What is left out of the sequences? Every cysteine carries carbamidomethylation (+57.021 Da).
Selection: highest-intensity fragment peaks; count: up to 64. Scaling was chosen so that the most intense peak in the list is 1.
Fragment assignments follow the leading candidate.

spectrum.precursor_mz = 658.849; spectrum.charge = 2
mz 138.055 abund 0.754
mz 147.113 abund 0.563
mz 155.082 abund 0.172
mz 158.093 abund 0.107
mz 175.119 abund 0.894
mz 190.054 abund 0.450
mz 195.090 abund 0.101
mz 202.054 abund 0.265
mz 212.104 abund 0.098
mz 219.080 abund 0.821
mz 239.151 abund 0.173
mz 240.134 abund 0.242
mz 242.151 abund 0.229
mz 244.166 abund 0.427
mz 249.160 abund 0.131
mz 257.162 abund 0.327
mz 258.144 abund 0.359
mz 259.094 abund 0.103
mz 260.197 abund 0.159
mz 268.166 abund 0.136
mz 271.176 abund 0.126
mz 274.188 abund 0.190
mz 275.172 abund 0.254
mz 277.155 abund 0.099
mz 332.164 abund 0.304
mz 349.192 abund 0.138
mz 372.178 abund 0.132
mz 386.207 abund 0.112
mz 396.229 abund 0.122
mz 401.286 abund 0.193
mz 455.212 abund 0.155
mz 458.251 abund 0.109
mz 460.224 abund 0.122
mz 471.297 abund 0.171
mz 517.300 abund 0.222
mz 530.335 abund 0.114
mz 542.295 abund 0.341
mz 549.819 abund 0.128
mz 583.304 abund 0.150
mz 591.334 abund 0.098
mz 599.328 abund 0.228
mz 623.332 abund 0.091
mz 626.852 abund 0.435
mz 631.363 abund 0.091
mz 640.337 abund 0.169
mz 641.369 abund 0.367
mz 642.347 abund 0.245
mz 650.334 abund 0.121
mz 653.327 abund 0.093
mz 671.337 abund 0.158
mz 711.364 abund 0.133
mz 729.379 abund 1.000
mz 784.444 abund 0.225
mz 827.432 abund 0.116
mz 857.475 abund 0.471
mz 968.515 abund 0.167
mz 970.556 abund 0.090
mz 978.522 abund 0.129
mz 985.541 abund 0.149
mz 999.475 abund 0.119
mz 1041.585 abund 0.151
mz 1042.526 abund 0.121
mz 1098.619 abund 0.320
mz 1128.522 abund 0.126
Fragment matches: 147.113 -> y1+, 275.172 -> y2+, 517.300 -> y4+, 729.379 -> y6+, 857.475 -> y7+, 985.541 -> y8+, 1098.619 -> y9+, 623.332 -> y10++, 219.080 -> b2+, 332.164 -> b3+, 460.224 -> b4+, 1042.526 -> b9+, 257.162 -> y2-H2O+, 258.144 -> y2-NH3+, 386.207 -> y3-H2O+, 711.364 -> y6-H2O+, 968.515 -> y8-NH3+, 591.334 -> y10-CH4SO++, 155.082 -> b2-CH4SO+, 268.166 -> b3-CH4SO+, 978.522 -> b9-CH4SO+, 626.852 -> precursor-CH4SO++, 650.334 -> precursor-NH3++, 455.212 -> PDLE internal
Peptide candidates:
* AM(+15.99)LQKPDLEQK	secure
Mods: oxidation on M2
Chemical formula: C56H97N15O19S
Monoisotopic mass: 1315.6806 Da
Bond coverage: 8 of 10
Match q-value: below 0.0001
From protein: glutathione transferase (GST sigma, Q5CCJ4)
Location: 165-175
Order taken from the database: P6-D7, L8-E9

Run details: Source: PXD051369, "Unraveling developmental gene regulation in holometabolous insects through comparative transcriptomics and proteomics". organism=Bombyx mori. The sample: material: whole animal; time: pupa, day 3 post-pupation; stage: pupa. Proteins were digested with trypsin. MS/MS on Orbitrap Exploris 480, fragmentation by HCD.